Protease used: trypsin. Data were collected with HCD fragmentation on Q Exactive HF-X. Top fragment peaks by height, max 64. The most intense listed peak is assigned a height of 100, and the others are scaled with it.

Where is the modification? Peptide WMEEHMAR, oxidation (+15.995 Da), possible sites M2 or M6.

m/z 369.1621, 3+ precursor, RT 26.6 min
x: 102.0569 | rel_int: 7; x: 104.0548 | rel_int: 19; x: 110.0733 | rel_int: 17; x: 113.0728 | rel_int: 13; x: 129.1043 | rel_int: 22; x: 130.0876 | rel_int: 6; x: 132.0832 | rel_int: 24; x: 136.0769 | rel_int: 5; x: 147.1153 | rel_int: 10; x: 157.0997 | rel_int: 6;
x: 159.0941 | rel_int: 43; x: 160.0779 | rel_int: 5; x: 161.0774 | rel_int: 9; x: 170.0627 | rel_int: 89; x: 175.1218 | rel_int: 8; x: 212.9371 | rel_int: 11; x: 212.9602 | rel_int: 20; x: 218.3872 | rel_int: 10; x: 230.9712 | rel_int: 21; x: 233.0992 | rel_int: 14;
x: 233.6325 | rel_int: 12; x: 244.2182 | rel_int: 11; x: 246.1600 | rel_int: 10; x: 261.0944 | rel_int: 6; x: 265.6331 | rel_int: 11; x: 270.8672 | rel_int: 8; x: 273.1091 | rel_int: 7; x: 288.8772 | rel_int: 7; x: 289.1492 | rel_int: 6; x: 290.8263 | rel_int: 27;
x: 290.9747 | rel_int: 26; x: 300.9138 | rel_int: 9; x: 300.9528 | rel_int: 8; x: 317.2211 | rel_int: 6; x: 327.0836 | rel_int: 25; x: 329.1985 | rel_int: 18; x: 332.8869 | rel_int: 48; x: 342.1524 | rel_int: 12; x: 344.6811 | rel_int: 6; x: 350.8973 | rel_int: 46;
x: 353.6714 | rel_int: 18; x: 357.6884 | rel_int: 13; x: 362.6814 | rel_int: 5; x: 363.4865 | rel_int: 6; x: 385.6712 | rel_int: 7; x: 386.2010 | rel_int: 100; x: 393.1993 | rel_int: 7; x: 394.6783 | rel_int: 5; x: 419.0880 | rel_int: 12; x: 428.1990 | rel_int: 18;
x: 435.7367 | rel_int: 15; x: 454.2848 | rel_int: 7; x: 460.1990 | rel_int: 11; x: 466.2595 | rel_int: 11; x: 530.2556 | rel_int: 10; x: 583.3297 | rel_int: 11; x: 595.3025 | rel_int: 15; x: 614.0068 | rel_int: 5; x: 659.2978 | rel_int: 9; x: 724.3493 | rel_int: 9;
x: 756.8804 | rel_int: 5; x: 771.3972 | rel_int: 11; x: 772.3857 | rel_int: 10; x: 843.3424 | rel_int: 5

y4^2+ at 265.6331, y4 at 530.2556 and y5 at 659.2978 can be explained by M6 but not by M2. The site is M6, that is, WMEEHM[+15.9949]AR.

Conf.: 0.99
Assignments: 102.0569 immonium E | 104.0548 immonium M | 110.0733 immonium H | 159.0941 immonium W | 175.1218 y1 | 233.6325 y4-CH4SO^2+ | 246.1600 y2 | 265.6331 y4^2+ | 329.1985 y3-CH4SO | 363.4865 p-NH3^3+ | 385.6712 y6-H2O^2+ | 393.1993 y3 | 394.6783 y6^2+ | 428.1990 y7-CH4SO^2+ | 460.1990 y7^2+ | 466.2595 y4-CH4SO | 530.2556 y4 | 595.3025 y5-CH4SO | 659.2978 y5 | 724.3493 y6-CH4SO